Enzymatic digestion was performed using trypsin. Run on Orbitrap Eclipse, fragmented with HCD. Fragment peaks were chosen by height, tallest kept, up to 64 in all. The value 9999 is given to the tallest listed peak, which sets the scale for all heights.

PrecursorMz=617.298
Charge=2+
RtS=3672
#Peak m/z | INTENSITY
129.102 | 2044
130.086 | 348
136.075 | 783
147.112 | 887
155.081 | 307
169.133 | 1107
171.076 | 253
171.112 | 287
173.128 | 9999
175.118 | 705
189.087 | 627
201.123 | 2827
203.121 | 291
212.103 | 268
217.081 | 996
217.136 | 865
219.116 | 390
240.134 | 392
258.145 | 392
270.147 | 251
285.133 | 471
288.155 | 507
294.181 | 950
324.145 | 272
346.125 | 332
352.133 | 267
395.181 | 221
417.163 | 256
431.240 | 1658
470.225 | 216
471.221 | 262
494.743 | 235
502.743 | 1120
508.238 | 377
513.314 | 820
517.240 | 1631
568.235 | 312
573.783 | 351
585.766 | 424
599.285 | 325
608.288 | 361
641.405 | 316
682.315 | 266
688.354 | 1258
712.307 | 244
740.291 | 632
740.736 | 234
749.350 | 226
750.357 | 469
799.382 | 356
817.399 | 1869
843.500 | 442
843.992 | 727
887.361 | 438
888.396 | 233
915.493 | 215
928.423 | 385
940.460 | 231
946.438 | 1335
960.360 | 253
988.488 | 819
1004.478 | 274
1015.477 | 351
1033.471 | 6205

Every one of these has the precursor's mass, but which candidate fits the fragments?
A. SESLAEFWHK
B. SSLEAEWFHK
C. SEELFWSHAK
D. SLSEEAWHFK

Choose D, SLSEEAWHFK.

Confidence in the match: 99%
Marked peaks: y1-18 (129.102) | y1-17 (130.086) | y1 (147.112) | a2 (173.128) | int. SE-28 (189.087) | b2 (201.123) | int. SE (217.081) | b3-18 (270.147) | int. HF (285.133) | b3 (288.155) | y2 (294.181) | int. WH (324.145) | int. SEE (346.125) | int. AWH (395.181) | int. SEEA (417.163) | y3 (431.240) | y8-18^2+ (508.238) | y8^2+ (517.240) | y9^2+ (573.783) | precursor-18^2+ (608.288) | y5 (688.354) | y6-18 (799.382) | y6 (817.399) | y7-18 (928.423) | y7 (946.438) | y8 (1033.471)